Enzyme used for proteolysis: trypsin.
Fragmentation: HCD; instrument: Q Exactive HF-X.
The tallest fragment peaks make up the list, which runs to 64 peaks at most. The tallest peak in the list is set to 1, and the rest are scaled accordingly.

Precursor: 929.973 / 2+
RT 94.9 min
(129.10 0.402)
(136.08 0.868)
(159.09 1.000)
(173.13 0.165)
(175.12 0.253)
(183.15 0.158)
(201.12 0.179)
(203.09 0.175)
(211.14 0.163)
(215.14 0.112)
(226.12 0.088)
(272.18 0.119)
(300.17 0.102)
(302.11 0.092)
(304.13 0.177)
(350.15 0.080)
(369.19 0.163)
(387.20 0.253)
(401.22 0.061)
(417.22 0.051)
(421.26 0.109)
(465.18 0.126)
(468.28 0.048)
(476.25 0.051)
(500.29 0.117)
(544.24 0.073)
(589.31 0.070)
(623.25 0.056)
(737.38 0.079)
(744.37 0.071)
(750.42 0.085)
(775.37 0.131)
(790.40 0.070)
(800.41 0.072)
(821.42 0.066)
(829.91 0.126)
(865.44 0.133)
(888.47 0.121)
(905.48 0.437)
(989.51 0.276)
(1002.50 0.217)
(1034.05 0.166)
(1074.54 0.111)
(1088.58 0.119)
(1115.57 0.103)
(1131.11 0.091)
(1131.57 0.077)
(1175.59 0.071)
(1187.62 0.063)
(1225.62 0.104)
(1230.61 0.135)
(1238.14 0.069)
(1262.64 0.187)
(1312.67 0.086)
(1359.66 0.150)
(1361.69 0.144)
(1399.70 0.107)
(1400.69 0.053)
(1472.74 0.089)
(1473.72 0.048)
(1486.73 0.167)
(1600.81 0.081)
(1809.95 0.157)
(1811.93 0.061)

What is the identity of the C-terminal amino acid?
Arginine, R.

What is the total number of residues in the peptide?
Length: 15 residues.

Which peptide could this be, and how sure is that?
{"SIWLEDIHDLTDVFR": "very high, 99%"}

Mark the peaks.
159.09 → Imm-W
173.13 → a2
175.12 → y1
201.12 → b2
369.19 → b3-18
387.20 → b3
421.26 → y3
500.29 → b4
544.24 → internal WLED
744.37 → b6
750.42 → y6
829.91 → y13^2+
865.44 → y7
1002.50 → y8
1115.57 → y9
1230.61 → y10
1359.66 → y11
1472.74 → y12

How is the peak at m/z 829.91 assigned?
The m/z 829.91 peak is y13^2+, meaning the last 13 residues (WLEDIHDLTDVFR), charge 2+.

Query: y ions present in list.
y1, y3, y6, y7, y8, y9, y10, y11, y12 and y13.